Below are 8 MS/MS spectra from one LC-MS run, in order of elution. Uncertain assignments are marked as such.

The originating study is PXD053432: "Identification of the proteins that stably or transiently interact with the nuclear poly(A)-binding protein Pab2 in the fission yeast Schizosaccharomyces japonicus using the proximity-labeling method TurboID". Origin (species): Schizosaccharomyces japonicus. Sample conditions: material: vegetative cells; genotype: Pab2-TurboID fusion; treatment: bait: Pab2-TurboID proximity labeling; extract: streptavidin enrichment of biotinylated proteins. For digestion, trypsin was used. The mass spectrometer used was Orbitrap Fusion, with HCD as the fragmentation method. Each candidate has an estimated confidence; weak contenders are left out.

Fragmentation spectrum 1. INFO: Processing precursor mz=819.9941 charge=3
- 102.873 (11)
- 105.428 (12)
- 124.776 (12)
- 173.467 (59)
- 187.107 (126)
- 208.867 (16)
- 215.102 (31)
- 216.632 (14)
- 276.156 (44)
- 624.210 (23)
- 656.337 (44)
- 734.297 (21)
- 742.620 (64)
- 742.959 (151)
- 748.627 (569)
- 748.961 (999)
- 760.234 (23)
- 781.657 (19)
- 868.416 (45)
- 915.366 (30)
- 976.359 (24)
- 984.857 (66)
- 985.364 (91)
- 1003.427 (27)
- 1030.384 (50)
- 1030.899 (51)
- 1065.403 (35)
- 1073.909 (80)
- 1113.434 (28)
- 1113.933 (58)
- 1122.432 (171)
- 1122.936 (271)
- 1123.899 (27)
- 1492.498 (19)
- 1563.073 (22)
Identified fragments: y2 +EK at 276.156, y5 +HKD at 656.337, y7 +PD at 868.416, y15²⁺ at 915.366, y17²⁺ +DD at 1030.384, y18²⁺ +S at 1073.909, y19²⁺ +P at 1122.432, y19³⁺ at 748.627, b2 +DV at 215.102, y18-NH3²⁺ at 1065.403, y19-H2O²⁺ at 1113.434, y19-NH3²⁺ at 1113.933, a2 at 187.107, y19³⁺ 13C at 748.961, y19²⁺ 13C at 1122.936
Candidate: DVPSDDDDDEKDDEPDHKDEK, very likely, 90%
Bonds covered: 7 of 20; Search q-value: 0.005

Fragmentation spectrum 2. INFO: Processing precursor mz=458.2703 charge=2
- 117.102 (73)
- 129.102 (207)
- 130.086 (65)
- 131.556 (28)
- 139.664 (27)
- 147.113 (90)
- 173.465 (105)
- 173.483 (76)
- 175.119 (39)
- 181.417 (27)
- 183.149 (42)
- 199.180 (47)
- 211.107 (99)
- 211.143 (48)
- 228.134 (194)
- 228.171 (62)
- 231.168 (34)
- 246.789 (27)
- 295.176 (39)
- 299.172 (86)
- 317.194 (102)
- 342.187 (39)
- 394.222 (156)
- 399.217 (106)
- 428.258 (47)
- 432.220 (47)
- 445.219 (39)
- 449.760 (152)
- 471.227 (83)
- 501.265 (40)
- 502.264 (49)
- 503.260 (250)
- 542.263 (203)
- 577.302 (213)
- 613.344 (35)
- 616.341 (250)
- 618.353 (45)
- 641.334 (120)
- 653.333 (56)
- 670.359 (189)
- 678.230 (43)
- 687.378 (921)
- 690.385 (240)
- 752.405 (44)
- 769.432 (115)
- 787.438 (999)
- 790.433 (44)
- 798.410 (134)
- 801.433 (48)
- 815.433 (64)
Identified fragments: y1 +K at 147.113, y5 at 577.302, y6 +L at 690.385, y7 +P at 787.438, y7²⁺ at 394.222, b6 at 670.359, b7 +V at 769.432, y1-H2O at 129.102, y1-NH3 at 130.086, y2-H2O at 228.171, b6-NH3 at 653.333, b7-NH3 at 752.405, precursor-NH3²⁺ at 449.760, PLM internal at 342.187, PLME internal at 471.227, PLMEA internal at 542.263, PLMEAV internal at 641.334
Candidate: KPLMEAVK, very likely, 90%
Bonds covered: 5 of 7; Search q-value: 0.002

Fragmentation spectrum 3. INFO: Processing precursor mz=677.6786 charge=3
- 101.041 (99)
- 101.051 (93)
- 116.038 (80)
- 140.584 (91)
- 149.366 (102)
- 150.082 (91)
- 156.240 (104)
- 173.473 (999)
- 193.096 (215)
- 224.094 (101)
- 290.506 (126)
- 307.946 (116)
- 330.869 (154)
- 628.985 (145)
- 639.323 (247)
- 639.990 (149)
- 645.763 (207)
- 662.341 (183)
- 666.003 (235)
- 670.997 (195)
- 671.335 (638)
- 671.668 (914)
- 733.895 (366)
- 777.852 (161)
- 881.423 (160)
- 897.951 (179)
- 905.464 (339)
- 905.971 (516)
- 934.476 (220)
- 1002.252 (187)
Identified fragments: no ion series assigned
Candidate: unidentified

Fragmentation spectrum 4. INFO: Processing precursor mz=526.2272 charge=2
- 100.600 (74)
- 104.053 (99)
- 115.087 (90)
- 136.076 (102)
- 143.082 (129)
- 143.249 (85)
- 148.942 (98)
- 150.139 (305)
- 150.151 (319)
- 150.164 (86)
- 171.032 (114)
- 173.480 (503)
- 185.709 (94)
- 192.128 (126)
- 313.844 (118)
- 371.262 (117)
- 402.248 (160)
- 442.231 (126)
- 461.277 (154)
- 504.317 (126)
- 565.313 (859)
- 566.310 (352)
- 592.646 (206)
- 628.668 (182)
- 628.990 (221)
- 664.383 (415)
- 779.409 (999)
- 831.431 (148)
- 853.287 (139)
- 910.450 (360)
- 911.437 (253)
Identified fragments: no ion series assigned
Candidate: no reliable match

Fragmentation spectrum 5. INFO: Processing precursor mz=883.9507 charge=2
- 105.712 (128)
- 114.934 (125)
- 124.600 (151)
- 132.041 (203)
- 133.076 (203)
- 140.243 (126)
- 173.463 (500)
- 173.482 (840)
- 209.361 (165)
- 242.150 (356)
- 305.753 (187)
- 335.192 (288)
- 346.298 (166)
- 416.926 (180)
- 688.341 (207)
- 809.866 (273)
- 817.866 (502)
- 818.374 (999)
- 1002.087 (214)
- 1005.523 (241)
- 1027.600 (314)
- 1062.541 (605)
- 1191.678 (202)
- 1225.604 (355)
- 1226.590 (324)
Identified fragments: y3 +TSK at 335.192, y10 at 1005.523, y11 +G at 1062.541, y12 +Y at 1225.604, b2 +IQ at 242.150
Candidate: IQSVNYGSAGNDIITSK, very likely, 90%
Bonds covered: 5 of 16; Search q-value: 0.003

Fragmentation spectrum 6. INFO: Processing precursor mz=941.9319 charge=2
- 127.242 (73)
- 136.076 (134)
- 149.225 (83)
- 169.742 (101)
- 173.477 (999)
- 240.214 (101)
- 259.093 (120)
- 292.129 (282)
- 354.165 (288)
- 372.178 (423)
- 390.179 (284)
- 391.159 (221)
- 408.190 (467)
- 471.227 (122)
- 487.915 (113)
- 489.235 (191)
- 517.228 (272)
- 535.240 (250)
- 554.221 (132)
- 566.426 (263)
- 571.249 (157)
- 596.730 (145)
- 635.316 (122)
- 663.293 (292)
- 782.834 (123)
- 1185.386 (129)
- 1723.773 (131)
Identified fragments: no ion series assigned
Candidate: no confident match

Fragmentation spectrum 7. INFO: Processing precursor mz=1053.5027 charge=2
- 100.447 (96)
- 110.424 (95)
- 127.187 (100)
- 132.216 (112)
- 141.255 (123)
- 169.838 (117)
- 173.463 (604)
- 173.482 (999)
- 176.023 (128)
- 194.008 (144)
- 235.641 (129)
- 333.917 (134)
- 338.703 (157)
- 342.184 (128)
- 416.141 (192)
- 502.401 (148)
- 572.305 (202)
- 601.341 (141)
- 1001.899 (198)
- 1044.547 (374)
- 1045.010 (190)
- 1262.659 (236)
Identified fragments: y6 at 572.305, y11 at 1044.547, y13 +AF at 1262.659, b4 at 416.141, precursor-NH3²⁺ at 1045.010
Candidate: DNDAVTEVAFSGNTIGPEAAK, toss-up, 60%

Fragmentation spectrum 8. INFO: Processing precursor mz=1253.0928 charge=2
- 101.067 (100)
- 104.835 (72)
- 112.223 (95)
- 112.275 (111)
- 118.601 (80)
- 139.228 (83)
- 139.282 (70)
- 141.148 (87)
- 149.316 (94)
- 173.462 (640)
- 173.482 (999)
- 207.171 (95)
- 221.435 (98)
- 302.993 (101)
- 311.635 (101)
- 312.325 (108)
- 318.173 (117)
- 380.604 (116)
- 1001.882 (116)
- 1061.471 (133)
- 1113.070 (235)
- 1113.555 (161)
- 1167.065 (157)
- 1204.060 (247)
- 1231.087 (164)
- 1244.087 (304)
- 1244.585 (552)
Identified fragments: no ion series assigned
Candidate: unknown